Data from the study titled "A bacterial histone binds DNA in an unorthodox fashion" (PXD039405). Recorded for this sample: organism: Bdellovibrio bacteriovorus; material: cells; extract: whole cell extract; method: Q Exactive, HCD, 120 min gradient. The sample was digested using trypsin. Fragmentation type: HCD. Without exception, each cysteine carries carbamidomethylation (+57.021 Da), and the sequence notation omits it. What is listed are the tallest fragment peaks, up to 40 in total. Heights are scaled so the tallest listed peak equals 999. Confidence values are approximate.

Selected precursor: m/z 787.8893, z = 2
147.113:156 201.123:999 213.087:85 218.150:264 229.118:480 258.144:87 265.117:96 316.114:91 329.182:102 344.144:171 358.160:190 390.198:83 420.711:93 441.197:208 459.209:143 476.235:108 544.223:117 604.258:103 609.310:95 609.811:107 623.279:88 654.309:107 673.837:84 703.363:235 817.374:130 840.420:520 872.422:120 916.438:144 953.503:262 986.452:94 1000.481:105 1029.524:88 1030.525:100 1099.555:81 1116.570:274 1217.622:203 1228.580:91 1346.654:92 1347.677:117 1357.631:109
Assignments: {"147.11": "y1", "201.12": "a2", "218.15": "y2", "229.12": "b2", "265.12": "TY internal", "329.18": "y3-H2O", "358.16": "b3", "420.71": "y7^2", "441.20": "b4-H2O", "459.21": "b4", "476.24": "y4", "604.26": "b5-H2O", "609.31": "y10^2", "609.81": "y10^2 iso1", "673.84": "y11^2", "703.36": "y6", "840.42": "y7", "872.42": "b7", "953.50": "y8", "986.45": "b8", "1099.56": "b9", "1116.57": "y9", "1217.62": "y10", "1228.58": "b10", "1346.65": "y11", "1357.63": "b11"}
Proposed sequence: DLETYLHNIEEAK 99%
Modified residues: none
Calculated mass: 1573.7624 Da
Mass error: +1.0 ppm
Bond coverage: 11 of 12
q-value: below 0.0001
Protein: Threonine--tRNA ligase (thrS, Q6MML0)
Measured neutral mass: 1573.764 Da
Order not fixed by the main ion series: D1-L2